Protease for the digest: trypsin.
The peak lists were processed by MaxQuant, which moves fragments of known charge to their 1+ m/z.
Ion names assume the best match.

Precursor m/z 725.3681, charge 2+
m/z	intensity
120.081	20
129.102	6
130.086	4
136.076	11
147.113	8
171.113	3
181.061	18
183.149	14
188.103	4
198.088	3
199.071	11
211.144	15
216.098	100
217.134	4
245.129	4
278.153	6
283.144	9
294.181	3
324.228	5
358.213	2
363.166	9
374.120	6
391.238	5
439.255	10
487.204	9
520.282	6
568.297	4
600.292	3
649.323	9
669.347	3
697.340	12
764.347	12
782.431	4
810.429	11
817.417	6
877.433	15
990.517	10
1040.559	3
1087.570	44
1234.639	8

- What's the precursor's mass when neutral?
  That works out to 1448.722 Da: (m/z − 1.00728) × 2.

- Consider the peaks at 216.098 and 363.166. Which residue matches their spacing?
  The gap comes to 147.068. The residue that fits is phenylalanine (F), residue mass 147.068.

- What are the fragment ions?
  - y1+ +K, 147.113
- y2+ +M, 278.153
- y3+ +L, 391.238
- y4+ +E, 520.282
- y5+ +E, 649.323
- y6+ +D, 764.347
- y7+ +I, 877.433
- y8+ +L, 990.517
- y9+ +P, 1087.570
- y10+ +F, 1234.639
- b2+ +SQ, 216.098
- b3+ +F, 363.166
- y1-H2O+, 129.102
- y1-NH3+, 130.086
- b2-H2O+, 198.088
- b2-NH3+, 199.071
- a2+, 188.103
- int. PL-CO, 183.149
- int. PL, 211.144
- int. FP-CO, 217.134
- int. FP, 245.129
- int. PLI, 324.228
- int. FPL, 358.213
- int. DEE, 374.120
- int. PLID, 439.255
- int. IDEE, 487.204
- int. PLIDE, 568.297
- int. PLIDEE, 697.340
- imm F, 120.081

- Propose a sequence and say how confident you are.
  #1 SQFPLIDEELMK - very high, 99%